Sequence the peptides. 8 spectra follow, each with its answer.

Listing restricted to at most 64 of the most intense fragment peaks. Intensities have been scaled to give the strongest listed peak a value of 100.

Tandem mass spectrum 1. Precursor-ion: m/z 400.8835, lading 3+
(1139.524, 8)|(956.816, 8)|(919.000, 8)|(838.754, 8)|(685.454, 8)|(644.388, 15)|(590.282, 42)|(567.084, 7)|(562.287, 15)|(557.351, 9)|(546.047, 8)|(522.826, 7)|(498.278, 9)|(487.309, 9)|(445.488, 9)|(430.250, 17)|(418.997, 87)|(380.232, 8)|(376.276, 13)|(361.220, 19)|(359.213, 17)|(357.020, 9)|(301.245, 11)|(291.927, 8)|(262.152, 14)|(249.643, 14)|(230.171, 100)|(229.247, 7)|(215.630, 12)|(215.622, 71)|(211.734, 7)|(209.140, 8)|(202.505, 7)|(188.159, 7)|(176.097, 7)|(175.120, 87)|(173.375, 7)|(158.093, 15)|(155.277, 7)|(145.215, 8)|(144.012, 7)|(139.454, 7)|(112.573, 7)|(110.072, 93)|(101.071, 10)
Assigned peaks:
y1	175.120
y2	262.152
y3	361.220
y4	498.278
y4^2	249.643
b1	359.213
b2	430.250
b3	590.282
y1-17	158.093
a3	562.287
imm H	110.072
cleaved tag	230.171
Putative peptide: (tmt)-EAC(cam)LHVSR 99%
Elemental formula: C47[13C]4H86N15[15N]O15S; Calculated mass: 1199.6284 Da; Source protein: Zinc finger protein 687 (ZNF687, Q8N1G0); Residues: 753-760; Neutral mass: 1199.629 Da; Order not fixed by the main ion series: none

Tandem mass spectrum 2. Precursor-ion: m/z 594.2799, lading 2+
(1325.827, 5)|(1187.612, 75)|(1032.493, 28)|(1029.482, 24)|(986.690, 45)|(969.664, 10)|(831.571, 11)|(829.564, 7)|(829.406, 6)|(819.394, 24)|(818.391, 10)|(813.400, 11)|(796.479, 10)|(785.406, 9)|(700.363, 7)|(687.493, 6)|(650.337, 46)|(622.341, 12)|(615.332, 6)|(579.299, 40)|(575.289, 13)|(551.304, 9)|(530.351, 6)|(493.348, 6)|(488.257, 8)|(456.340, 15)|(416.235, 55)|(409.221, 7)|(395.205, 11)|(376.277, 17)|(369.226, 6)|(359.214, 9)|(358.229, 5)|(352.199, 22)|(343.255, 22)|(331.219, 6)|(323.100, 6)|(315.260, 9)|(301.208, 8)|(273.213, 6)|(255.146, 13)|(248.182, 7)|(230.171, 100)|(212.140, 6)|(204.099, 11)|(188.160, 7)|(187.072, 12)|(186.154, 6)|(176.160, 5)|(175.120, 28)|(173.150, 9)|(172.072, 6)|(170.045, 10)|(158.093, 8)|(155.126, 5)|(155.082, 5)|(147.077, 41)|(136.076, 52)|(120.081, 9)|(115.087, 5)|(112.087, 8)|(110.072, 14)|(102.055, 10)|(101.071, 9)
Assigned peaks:
y1	147.077
y2	204.099
b1	301.208
b2	416.235
b3	579.299
b4	650.337
b5	813.400
y2-17	187.072
a1	273.213
a3	551.304
a4	622.341
a5	785.406
imm Q	101.071
imm Y	136.076
cleaved tag	230.171
Putative peptide: (tmt)-ADYAYNGGQ 99%
Elemental formula: C49[13C]4H75N12[15N]O18; Calculated mass: 1186.5458 Da; Source protein: Protein unc-119 homolog B (UNC119B, A6NIH7); Residues: 243-251; Neutral mass: 1186.545 Da; Order not fixed by the main ion series: N6-G7

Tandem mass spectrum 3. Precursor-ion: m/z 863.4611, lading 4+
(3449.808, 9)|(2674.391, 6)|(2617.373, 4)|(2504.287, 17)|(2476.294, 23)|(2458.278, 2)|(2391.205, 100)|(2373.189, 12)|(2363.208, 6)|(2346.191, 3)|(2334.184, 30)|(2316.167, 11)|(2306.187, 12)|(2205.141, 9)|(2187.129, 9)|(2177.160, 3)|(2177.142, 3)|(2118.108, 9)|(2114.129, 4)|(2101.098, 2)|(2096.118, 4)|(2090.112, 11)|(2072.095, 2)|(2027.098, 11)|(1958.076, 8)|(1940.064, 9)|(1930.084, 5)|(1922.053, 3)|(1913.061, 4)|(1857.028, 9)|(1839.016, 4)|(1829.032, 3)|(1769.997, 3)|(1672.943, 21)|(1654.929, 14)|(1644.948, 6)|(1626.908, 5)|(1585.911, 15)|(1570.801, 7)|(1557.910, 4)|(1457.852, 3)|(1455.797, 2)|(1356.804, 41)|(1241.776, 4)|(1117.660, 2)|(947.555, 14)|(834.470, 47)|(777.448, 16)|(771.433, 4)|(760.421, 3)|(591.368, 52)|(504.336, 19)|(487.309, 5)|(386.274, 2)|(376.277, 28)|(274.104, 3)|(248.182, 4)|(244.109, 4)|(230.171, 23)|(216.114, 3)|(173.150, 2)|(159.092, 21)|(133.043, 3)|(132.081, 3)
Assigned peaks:
y1	376.277
y2	504.336
y3	591.368
y4	777.448
y5	834.470
y6	947.555
y8	1117.660
b1	386.274
b6	771.433
b8	1241.776
b9	1356.804
b10	1457.852
b11	1585.911
b12	1672.943
b13	1769.997
b14	1857.028
b15	1958.076
b16	2118.108
b17	2205.141
b18	2334.184
b19	2391.205
b20	2504.287
b21	2617.373
b22	2674.391
y2-17	487.309
y4-17	760.421
b12-18	1654.929
b14-18	1839.016
b15-18	1940.064
b16-17	2101.098
b17-18	2187.129
b18-18	2316.167
b19-18	2373.189
a11	1557.910
a12	1644.948
a14	1829.032
a15	1930.084
a16	2090.112
a17	2177.142
a18	2306.187
a19	2363.208
a20	2476.294
internal GW-28	216.114
internal GW	244.109
internal SEG	274.104
imm C(cam)	133.043
imm W	159.092
cleaved tag	230.171
Putative peptide: (tmt)-RGAGAELK(tmt)DTQSPSTC(cam)SEGLLGWSQK(tmt) 99%
Elemental formula: C139[13C]12H247N38[15N]3O48S; Calculated mass: 3449.8182 Da; Source protein: 182 kDa tankyrase-1-binding protein (TNKS1BP1, Q9C0C2); Residues: 701-726; Neutral mass: 3449.815 Da; Order not fixed by the main ion series: G2-E6, L7-K8

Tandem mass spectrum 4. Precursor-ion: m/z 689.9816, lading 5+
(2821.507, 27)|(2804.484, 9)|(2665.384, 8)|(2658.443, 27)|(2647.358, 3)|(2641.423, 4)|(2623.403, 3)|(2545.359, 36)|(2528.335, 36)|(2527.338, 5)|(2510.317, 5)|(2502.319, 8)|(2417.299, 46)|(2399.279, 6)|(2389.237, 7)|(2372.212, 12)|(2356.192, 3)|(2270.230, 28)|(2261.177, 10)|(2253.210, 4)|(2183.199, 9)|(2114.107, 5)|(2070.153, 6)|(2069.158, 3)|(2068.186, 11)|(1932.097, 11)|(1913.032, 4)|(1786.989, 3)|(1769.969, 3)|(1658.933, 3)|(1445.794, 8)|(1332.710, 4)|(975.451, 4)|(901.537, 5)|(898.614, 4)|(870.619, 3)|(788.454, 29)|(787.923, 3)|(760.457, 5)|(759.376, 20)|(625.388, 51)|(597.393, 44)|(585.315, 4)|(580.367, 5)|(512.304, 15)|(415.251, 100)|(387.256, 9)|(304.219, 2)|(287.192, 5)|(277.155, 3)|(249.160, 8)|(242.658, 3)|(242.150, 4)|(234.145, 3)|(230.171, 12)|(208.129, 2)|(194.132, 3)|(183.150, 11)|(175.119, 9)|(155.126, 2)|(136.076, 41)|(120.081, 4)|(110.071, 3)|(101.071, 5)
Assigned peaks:
y1	175.119
y5	585.315
y7	759.376
y9	975.451
y10	1332.710
y11	1445.794
y12^2	787.923
y13	1932.097
y14	2069.158
y15	2183.199
y16	2270.230
y17	2417.299
y18	2545.359
y19	2658.443
y20	2821.507
b1	287.192
b2	415.251
b3	512.304
b4	625.388
b5	788.454
b6	901.537
y16-17	2253.210
y17-18	2399.279
y18-18	2527.338
y18-17	2528.335
y19-17	2641.423
y20-17	2804.484
a2	387.256
a4	597.393
a5	760.457
internal IQ	242.150
internal IY-28	249.160
internal IY	277.155
imm Q	101.071
imm H	110.071
imm F	120.081
imm Y	136.076
cleaved tag	230.171
y14 13C	2070.153
Putative peptide: (tmt)-GQPIYIQFSNHK(tmt)ELK(tmt)TDSSPNQAR 99%
Elemental formula: C144[13C]12H248N39[15N]3O45; Calculated mass: 3444.8722 Da; Source protein: Polypyrimidine tract-binding protein 1 (PTBP1, P26599); Residues: 123-146; Neutral mass: 3444.872 Da; Order not fixed by the main ion series: T16-D17, P20-A23

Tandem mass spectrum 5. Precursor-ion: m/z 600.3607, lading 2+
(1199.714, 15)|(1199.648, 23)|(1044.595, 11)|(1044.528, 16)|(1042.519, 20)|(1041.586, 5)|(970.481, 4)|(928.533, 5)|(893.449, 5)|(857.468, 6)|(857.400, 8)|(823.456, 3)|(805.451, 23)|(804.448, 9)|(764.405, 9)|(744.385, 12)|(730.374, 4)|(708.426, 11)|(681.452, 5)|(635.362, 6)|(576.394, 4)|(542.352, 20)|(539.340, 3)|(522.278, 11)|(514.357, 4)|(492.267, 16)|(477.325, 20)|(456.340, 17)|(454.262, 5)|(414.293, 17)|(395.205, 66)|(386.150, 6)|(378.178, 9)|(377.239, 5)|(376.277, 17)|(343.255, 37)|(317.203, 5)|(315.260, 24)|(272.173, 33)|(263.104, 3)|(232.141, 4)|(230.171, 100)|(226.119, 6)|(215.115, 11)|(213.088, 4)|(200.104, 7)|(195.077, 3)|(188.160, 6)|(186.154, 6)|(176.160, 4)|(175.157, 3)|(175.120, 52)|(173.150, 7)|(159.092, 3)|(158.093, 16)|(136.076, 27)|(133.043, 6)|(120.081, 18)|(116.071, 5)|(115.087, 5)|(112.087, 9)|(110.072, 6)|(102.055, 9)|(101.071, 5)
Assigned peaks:
y1	175.120
y6	744.385
y7	857.468
b1	343.255
b2	456.340
b4	681.452
y1-17	158.093
a1	315.260
p	1199.714
internal PQC(cam)	386.150
imm Q	101.071
imm R-17	112.087
imm C(cam)	133.043
cleaved tag	230.171
Putative peptide: (tmt)-IIPQC(cam)IAR 95%
Elemental formula: C50[13C]4H95N14[15N]O13S; Calculated mass: 1198.7059 Da; Source protein: Ribosome production factor 1 (RPF1, Q9H9Y2); Residues: 183-190; Neutral mass: 1198.707 Da; Order not fixed by the main ion series: P3-Q4, C5-A7

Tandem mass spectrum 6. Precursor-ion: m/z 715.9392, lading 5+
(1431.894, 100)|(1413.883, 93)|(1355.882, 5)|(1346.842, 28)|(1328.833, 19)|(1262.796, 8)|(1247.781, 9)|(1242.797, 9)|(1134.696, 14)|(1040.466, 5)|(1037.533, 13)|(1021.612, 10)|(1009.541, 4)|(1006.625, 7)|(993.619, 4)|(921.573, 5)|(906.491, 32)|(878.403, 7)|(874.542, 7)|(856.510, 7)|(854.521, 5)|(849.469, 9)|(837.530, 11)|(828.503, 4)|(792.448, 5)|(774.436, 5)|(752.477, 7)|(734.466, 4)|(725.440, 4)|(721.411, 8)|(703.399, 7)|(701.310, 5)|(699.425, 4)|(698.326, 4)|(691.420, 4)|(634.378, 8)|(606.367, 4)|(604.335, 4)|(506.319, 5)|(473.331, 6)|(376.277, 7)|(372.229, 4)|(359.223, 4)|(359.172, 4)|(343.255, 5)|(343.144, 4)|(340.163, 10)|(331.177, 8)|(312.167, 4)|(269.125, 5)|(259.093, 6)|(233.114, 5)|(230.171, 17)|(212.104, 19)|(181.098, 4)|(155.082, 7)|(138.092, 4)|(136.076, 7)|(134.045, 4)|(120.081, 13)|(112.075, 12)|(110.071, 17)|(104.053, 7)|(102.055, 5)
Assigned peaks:
y1	134.045
y2	233.114
b1	343.255
b2	506.319
b3	634.378
b4	721.411
b5	792.448
b6	849.469
b7	906.491
b8	1037.533
b4-18	703.399
b5-18	774.436
a8	1009.541
imm E	102.055
imm M	104.053
imm F	120.081
imm Y	136.076
cleaved tag	230.171
Putative peptide: (tmt)-LYQSAGGMPGGMPGGFPGGGAPPSGGASSGPTIEEVD 90%
Elemental formula: C151[13C]4H236N39[15N]O53S2; Calculated mass: 3574.6547 Da; Source protein: Heat shock cognate 71 kDa protein (HSPA8, P11142); Residues: 610-646; Neutral mass: 3574.660 Da; Order not fixed by the main ion series: P9-E35

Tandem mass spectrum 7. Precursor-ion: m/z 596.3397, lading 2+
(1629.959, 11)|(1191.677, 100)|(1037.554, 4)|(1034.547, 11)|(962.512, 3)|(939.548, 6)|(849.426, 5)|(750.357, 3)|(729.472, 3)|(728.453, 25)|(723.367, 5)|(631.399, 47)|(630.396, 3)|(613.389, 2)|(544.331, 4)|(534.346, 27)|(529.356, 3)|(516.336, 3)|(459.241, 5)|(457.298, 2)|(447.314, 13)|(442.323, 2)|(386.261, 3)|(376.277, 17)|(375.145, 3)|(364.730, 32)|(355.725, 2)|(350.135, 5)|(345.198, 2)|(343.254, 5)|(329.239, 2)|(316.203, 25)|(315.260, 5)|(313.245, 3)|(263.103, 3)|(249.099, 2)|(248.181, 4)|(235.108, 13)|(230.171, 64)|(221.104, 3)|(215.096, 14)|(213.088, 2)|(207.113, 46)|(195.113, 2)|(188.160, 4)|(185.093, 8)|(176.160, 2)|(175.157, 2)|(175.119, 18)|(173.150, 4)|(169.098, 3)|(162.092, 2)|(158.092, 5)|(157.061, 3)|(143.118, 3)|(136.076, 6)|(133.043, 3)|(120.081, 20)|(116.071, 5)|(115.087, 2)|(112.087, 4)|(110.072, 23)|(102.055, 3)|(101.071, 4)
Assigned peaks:
y1	175.119
y7	750.357
y8	849.426
b1	343.254
b2	442.323
b3	529.356
b5	729.472
y1-17	158.092
y3-17	375.145
a1	315.260
p	1191.677
imm R-17	112.087
imm C(cam)	133.043
cleaved tag	230.171
Putative peptide: (tmt)-LVSLSAC(cam)GR 90%
Elemental formula: C47[13C]4H91N14[15N]O15S; Calculated mass: 1190.6644 Da; Source protein: Neuralized-like protein 4 (NEURL4, Q96JN8); Residues: 51-59; Neutral mass: 1190.665 Da; Order not fixed by the main ion series: L4-S5, A6-G8

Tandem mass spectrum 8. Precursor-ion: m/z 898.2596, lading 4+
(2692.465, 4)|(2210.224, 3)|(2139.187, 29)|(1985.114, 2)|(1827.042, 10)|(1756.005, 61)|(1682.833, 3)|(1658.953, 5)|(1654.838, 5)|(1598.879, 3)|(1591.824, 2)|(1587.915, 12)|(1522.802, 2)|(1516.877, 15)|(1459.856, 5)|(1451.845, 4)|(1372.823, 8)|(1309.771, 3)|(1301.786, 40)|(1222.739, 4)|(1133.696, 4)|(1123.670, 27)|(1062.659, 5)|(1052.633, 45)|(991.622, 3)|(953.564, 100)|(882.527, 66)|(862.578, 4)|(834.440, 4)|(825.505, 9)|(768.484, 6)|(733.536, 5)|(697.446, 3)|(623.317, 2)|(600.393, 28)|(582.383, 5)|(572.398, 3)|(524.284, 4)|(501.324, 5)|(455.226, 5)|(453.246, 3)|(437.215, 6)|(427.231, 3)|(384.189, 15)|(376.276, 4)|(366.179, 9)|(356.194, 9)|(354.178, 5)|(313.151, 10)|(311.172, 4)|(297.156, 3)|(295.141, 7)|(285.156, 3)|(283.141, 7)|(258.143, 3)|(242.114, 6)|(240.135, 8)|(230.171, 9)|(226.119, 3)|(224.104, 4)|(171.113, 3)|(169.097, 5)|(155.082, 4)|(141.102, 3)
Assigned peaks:
y1	376.276
y2	733.536
y3	862.578
y4	991.622
y5	1062.659
y6	1133.696
y8	1301.786
y9	1372.823
y10	1459.856
y11	1516.877
y12	1587.915
y13	1658.953
y14	1756.005
y15	1827.042
y17	1985.114
y19	2139.187
y20	2210.224
b3	501.324
b4	600.393
b5	697.446
b6	768.484
b7	825.505
b8	882.527
b9	953.564
b10	1052.633
b11	1123.670
b12	1222.739
b13	1309.771
b15	1451.845
b4-18	582.383
b33-18^2	1598.879
a4	572.398
internal PA-28	141.102
internal PG	155.082
internal PA	169.097
internal AV	171.113
internal PGS-18	224.104
internal PAG	226.119
internal AAP	240.135
internal PGS	242.114
internal PAGG	283.141
internal GGAV	285.156
internal AAPG	297.156
internal AAPA	311.172
internal APGS	313.151
internal PAGGA	354.178
internal PGSAA	384.189
internal PAGGAV	453.246
internal PAAGSA	455.226
cleaved tag	230.171
Putative peptide: (tmt)-LASVPAGGAVAVSAAPGSAAPAAGSAPAAAEEK(tmt)K(tmt) 99%
Elemental formula: C149[13C]12H268N39[15N]3O49; Calculated mass: 3589.0084 Da; Source protein: Large ribosomal subunit protein P2 (RPLP2, P05387); Residues: 62-95; Neutral mass: 3589.009 Da; Order not fixed by the main ion series: L1-S3, P16-G17, S18-A19, P27-A28

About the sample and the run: organism=Homo sapiens. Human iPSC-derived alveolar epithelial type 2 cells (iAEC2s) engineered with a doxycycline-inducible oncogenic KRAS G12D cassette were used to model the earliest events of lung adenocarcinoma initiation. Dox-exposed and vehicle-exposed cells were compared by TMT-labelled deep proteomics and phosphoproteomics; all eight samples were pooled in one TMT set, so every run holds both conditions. Enzyme used for proteolysis: trypsin. Instrument used: Q Exactive HF-X. Charge deconvolution was applied to those fragments whose charge was readable.